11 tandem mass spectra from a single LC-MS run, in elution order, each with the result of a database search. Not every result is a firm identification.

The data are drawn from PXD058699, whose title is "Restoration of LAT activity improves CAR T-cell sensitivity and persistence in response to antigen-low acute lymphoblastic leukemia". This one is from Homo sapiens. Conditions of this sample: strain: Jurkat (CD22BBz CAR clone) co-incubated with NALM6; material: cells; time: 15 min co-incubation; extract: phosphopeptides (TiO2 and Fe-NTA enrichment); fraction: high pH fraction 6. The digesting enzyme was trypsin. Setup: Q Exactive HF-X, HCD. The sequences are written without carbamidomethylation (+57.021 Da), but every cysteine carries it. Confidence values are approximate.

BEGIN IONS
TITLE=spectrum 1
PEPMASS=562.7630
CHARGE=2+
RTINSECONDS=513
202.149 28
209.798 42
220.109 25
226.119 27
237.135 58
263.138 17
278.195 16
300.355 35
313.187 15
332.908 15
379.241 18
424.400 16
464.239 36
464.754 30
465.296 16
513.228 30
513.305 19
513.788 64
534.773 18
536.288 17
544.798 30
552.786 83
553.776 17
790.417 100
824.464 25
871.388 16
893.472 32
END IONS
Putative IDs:
1. VHGS[Phospho]LGDTPR[Label:13C(6)]: likely
Assigned peaks:
y2	278.195
y3	379.241
y9²⁺	513.228
b2	237.135
y8-H3PO4	790.417
y9-H3PO4²⁺	464.239

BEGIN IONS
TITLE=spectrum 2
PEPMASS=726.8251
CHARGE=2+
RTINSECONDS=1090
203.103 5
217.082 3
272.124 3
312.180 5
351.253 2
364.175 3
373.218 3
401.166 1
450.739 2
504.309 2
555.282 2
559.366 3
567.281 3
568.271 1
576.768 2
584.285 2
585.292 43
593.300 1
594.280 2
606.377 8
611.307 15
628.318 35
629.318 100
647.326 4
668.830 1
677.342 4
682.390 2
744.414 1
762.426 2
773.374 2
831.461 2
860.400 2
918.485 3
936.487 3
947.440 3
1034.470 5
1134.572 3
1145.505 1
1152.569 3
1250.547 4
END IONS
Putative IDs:
1. TTSESSSS[Phospho]PSASLK[Label:2H(4)]: very likely
Calculated mass: 1451.6331 Da; Backbone bonds with an ion: 7 of 13; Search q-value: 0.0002; Species: Homo sapiens
Assigned peaks:
y3	351.253
y6	606.377
y7	773.374
y8	860.400
y9	947.440
y10	1034.470
y12	1250.547
b2	203.103
y8-H3PO4	762.426
y10-H3PO4	936.487
y11-H2O	1145.505
y12-H3PO4	1152.569
b3-H2O	272.124
b4-H2O	401.166

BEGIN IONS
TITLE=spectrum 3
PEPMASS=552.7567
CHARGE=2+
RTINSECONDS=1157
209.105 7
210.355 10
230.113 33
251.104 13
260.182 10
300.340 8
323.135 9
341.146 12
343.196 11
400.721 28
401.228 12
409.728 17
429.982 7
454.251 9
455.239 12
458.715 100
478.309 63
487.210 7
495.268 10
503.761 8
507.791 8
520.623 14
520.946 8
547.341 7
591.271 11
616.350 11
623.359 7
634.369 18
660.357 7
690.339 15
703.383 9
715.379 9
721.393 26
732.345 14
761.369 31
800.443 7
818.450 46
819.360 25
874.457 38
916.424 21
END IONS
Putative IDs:
1. STPSSS[Phospho]PSLR[Label:13C(6)]: likely
2. STPSS[Phospho]SPSLR[Label:13C(6)]: long shot
Positional isomers that this scan does not fully resolve.
Species: Homo sapiens
Assigned peaks for the leading candidate:
y4	478.309
y6	732.345
y8	916.424
y8²⁺	458.715
y7-H3PO4	721.393
y8-H3PO4	818.450
y8-H3PO4²⁺	409.728

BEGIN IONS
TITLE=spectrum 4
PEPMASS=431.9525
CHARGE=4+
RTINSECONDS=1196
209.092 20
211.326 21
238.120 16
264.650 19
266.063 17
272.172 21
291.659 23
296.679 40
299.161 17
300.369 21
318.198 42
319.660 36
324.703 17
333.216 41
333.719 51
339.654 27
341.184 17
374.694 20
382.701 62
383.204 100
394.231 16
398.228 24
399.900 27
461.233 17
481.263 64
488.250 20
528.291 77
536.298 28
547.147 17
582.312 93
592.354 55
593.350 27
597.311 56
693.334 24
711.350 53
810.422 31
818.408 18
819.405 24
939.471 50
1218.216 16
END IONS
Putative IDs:
1. AGDGS[Phospho]SVK[Label:2H(4)]EVETYHR[Label:13C(6)]: toss-up
2. AGDGSS[Phospho]VK[Label:2H(4)]EVETYHR[Label:13C(6)]: toss-up
Positional isomers that this scan does not fully resolve.
Species: Homo sapiens
Assigned peaks for the leading candidate:
y2	318.198
y3	481.263
y4	582.312
y4²⁺	291.659
y5	711.350
y6	810.422
y7	939.471
y8²⁺	536.298
y7-H2O²⁺	461.233

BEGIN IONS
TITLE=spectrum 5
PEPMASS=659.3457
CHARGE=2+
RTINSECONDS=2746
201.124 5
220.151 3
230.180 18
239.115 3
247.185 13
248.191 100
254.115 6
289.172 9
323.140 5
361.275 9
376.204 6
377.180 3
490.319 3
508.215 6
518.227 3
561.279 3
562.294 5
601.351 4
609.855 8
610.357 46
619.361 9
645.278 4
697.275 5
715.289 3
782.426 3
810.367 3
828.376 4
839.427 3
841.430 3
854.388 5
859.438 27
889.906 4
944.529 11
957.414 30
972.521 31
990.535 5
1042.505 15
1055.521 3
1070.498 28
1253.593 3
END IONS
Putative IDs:
1. R[Label:13C(6)]GSS[Phospho]PGSLEIPK[Label:2H(4)]: toss-up
2. R[Label:13C(6)]GS[Phospho]SPGSLEIPK[Label:2H(4)]: toss-up
Positional isomers that this scan does not fully resolve.
Species: Homo sapiens
Assigned peaks for the leading candidate:
y2	248.191
y3	361.275
y4	490.319
b2	220.151
b7	715.289
b8	828.376
b9	957.414
b10	1070.498
y2-H2O	230.180
b3-H2O	289.172
b4-H3PO4	376.204
b7-H2O	697.275
b8-H2O	810.367
b9-H3PO4	859.438
b10-H3PO4	972.521
a10	1042.505
precursor-H3PO4²⁺	610.357
int(SL)	201.124

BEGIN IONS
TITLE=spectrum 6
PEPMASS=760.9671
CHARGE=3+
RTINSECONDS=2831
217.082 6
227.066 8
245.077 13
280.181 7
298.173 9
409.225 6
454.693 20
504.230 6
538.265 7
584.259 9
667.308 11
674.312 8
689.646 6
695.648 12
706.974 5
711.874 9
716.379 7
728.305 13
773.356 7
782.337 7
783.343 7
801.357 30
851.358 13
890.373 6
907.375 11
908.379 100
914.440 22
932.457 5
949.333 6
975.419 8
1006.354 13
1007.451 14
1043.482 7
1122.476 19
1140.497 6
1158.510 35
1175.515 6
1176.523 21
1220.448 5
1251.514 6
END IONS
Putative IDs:
1. R[Label:13C(6)]VS[Phospho]S[Phospho]DEEHTVDSCISDM[Oxidation]K[Label:2H(4)]: long shot
2. R[Label:13C(6)]VSS[Phospho]DEEHT[Phospho]VDSCISDM[Oxidation]K[Label:2H(4)]: long shot
Positional isomers that this scan does not fully resolve.
Assigned peaks for the leading candidate:
y2	298.173
y6	773.356
y8	975.419
y10	1175.515
y10-NH3	1158.510
precursor-H3PO4³⁺	728.305

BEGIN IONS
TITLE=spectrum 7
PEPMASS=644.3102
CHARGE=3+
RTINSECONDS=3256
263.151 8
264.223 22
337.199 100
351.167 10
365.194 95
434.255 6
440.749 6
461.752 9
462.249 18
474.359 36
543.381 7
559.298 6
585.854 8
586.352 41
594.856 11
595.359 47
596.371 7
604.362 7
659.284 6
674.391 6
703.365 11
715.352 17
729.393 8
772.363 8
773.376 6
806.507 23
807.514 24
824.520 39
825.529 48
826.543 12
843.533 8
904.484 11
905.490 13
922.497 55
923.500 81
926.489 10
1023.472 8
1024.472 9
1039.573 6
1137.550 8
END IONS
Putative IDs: no reliable match

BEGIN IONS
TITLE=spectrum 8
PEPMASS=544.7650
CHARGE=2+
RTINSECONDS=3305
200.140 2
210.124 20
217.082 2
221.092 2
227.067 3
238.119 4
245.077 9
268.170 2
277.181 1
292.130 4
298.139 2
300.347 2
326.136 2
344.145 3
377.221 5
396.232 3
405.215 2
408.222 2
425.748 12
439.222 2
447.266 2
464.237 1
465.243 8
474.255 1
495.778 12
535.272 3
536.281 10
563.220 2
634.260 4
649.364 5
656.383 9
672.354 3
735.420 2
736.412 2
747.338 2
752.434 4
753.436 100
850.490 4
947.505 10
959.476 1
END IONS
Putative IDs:
1. AS[Phospho]PPLFQSR[Label:13C(6)]: near certain
Calculated mass: 1087.5159 Da; Backbone bonds with an ion: 5 of 8; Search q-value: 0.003; Species: Homo sapiens
Assigned peaks:
y2	268.170
y3	396.232
y5	656.383
y6	753.436
y6²⁺	377.221
y7	850.490
y7²⁺	425.748
y6-H2O	735.420
y6-NH3	736.412
b3-H3PO4	238.119
precursor-H3PO4²⁺	495.778

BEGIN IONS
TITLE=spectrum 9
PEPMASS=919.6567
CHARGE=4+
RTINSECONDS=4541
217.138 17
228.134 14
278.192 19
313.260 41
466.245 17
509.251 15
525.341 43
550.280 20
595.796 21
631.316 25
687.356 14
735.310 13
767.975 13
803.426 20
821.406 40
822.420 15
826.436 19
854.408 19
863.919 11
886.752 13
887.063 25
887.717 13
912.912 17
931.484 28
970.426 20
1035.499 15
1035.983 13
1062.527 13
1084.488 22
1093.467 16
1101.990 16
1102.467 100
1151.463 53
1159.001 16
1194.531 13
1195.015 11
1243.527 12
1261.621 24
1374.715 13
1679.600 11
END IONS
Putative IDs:
1. MLPHAPGVQMQAIPEDAVHEDS[Phospho]GDEDGEDPDK[Label:2H(4)]R[Label:13C(6)]: very likely
Calculated mass: 3674.5900 Da; Backbone bonds with an ion: 10 of 32; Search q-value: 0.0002; Species: Homo sapiens
Assigned peaks:
y2	313.260
y4	525.341
y7	826.436
y20²⁺	1151.463
y20³⁺	767.975
y22²⁺	1243.527
b5	550.280
b8	803.426
b9	931.484
b9²⁺	466.245
b10	1062.527
b11²⁺	595.796
b12	1261.621
b12²⁺	631.316
b13	1374.715
y20-H3PO4²⁺	1102.467
y21-H3PO4²⁺	1159.001
y22-H3PO4²⁺	1194.531
a2	217.138
int(VQ)	228.134

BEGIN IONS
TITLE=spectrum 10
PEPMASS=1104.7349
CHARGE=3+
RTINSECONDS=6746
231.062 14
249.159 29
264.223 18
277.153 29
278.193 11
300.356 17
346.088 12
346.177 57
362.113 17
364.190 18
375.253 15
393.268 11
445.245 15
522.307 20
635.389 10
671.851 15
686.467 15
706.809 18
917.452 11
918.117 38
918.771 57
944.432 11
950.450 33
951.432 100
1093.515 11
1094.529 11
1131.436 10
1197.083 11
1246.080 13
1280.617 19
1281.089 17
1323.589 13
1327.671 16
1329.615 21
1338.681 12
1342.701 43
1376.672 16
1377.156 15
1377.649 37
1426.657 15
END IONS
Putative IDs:
1. YTFDFS[Phospho]EEEDDDADDDDDDNNDLEELK[Label:2H(4)]: long shot
2. YT[Phospho]FDFSEEEDDDADDDDDDNNDLEELK[Label:2H(4)]: long shot
Positional isomers that this scan does not fully resolve.
Assigned peaks for the leading candidate:
y2	264.223
y3	393.268
y4	522.307
y5	635.389
y9	1093.515
y11	1323.589
y3-H2O	375.253

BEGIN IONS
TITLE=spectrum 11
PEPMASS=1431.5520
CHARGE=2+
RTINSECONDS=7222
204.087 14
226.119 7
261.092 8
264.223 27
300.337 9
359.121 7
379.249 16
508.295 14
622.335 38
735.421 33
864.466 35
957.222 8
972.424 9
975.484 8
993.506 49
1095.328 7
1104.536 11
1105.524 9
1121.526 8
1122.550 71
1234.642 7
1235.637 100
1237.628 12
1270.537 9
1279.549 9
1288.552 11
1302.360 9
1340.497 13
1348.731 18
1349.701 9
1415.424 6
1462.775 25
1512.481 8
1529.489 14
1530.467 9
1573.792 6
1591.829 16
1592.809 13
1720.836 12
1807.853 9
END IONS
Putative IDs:
1. DS[Phospho]GEGS[Phospho]CSDSEENILEEELNEDIK[Label:2H(4)]: long shot
2. DS[Phospho]GEGSCS[Phospho]DSEENILEEELNEDIK[Label:2H(4)]: long shot
3. DSGEGS[Phospho]CS[Phospho]DSEENILEEELNEDIK[Label:2H(4)]: long shot
Positional isomers that this scan does not fully resolve.
Assigned peaks for the leading candidate:
y2	264.223
y3	379.249
y4	508.295
y5	622.335
y6	735.421
y7	864.466
y8	993.506
y9	1122.550
y10	1235.637
y11	1348.731
y12	1462.775
y13	1591.829
y14	1720.836
y15	1807.853
y8-H2O	975.484
y9-H2O	1104.536
y9-NH3	1105.524
y13-H2O	1573.792
b9-H3PO4	957.222
b12-H3PO4	1302.360
b14-H3PO4	1529.489
int(NED)	359.121